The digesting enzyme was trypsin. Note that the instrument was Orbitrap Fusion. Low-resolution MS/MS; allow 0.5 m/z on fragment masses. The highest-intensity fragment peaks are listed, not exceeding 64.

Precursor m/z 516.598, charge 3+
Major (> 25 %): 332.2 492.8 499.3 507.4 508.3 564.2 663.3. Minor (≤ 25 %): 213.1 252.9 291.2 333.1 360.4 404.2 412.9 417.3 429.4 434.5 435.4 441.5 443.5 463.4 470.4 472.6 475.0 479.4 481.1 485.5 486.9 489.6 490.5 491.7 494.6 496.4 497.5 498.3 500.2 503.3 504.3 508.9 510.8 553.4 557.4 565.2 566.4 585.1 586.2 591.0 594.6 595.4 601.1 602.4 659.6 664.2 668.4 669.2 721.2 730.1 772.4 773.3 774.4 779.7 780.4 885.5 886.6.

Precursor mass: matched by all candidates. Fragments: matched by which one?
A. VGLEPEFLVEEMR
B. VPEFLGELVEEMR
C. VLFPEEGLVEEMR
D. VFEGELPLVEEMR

Answer C: VLFPEEGLVEEMR. Per candidate, the matched b and y ions number 7 for A, 7 for B, 12 for C and 6 for D.

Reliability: 99%
Annotation:
- 213.1: b2
- 332.2: a3 or y5++
- 360.4: b3
- 417.3: y7++ or y3-H2O
- 443.5: b8++
- 492.8: b9++
- 510.8: prec-H2O+++
- 557.4: b10++
- 564.2: y4
- 565.2: y4 isotope
- 663.3: y5
- 664.2: y5 isotope
- 668.4: y11++
- 772.4: b7
- 773.3: b7 isotope
- 885.5: b8
- 886.6: b8 isotope